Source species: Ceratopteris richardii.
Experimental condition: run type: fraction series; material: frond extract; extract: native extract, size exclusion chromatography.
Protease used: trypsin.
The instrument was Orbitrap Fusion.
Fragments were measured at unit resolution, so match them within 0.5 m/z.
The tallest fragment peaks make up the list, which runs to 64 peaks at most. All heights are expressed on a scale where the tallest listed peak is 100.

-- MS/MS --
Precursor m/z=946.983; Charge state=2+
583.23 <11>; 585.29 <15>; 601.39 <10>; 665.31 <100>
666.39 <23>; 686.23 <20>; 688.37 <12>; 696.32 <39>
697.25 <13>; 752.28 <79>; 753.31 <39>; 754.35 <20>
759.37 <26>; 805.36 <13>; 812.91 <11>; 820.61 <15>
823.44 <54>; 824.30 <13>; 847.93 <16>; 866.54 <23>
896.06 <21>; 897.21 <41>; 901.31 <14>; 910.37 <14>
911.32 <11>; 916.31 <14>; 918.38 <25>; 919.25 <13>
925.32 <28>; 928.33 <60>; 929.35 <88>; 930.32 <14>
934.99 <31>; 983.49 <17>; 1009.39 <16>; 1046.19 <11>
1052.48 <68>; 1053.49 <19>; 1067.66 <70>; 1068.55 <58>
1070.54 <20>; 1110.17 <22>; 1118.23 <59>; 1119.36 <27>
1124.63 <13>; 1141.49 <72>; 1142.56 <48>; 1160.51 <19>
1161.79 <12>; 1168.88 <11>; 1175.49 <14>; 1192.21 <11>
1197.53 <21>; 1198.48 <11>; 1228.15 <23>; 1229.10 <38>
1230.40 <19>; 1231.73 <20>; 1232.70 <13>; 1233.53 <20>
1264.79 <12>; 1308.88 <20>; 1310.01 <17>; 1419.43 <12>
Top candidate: (ac)-AEVQLLSTWASPFVM(ox)R
P(correct): 90%
Molecular formula: C86H133N21O25S | Explained intensity: 37% | Cleavages seen: 6 of 15 | Protein match: glutathione transferase (KP509_30G006800, A0A8T2R1K1) | Species: Ceratopteris richardii | Residues the ladder does not order: A1-L5, S7-T8, P12-R16
Annotated peaks:
| m/z | ion |
|---|---|
| 665.31 | y5 |
| 752.28 | y6 |
| 823.44 | y7 |
| 1009.39 | y8 |
| 1197.53 | y10 |
| 583.23 | b5 |
| 696.32 | b6 |
| 1070.54 | b9 |
| 1141.49 | b10 |
| 805.36 | y7-H2O |
| 1052.48 | b9-H2O |
| 666.39 | y5 isotope |
| 697.25 | b6 isotope |
| 753.31 | y6 isotope |
| 824.30 | y7 isotope |
| 1142.56 | b10 isotope |
| 1198.48 | y10 isotope |